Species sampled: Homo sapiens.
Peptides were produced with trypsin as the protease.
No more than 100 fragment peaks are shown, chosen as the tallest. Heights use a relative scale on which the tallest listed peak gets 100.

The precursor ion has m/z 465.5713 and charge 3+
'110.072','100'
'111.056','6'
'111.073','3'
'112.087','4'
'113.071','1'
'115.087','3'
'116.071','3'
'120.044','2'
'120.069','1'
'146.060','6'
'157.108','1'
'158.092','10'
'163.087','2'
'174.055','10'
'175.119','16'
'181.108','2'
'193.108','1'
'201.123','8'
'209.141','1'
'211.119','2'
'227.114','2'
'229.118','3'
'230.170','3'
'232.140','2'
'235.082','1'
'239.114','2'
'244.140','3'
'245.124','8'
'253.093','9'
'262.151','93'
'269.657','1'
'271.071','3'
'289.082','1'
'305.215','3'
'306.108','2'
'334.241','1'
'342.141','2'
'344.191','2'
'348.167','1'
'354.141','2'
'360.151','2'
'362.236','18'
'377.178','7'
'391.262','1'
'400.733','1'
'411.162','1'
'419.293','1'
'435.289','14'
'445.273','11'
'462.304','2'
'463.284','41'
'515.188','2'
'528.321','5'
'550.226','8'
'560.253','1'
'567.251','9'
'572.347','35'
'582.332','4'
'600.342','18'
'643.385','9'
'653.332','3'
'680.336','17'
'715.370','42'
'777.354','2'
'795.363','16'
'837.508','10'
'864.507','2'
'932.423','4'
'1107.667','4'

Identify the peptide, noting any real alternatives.
(tmtpro)-GTHDLW(kyn)DSR
Confidence in the match: high

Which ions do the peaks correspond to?
110.072: Imm-H, 111.073: Imm-H+i, 112.087: Imm-R-NH3, 157.108: y1-H2O, 158.092: y1-NH3, 175.119: y1, 201.123: internal-DL-CO, 211.119: internal-TH-CO, 229.118: internal-DL, 239.114: internal-TH, 244.140: y2-H2O, 245.124: y2-NH3, 253.093: internal-HD, 262.151: y2, 305.215: tag ion, 306.108: internal-W(kyn)D, 334.241: a1, 354.141: internal-THD, 360.151: y3-NH3, 362.236: b1, 377.178: y3, 435.289: a2, 445.273: b2-H2O, 463.284: b2, 550.226: y4-NH3, 567.251: y4, 572.347: a3, 582.332: b3-H2O, 600.342: b3, 680.336: y5, 715.370: b4, 777.354: y6-H2O, 795.363: y6, 932.423: y7

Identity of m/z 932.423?
m/z 932.423 is due to y7, that is, the last 7 residues (HDLWDSR), charge 1+.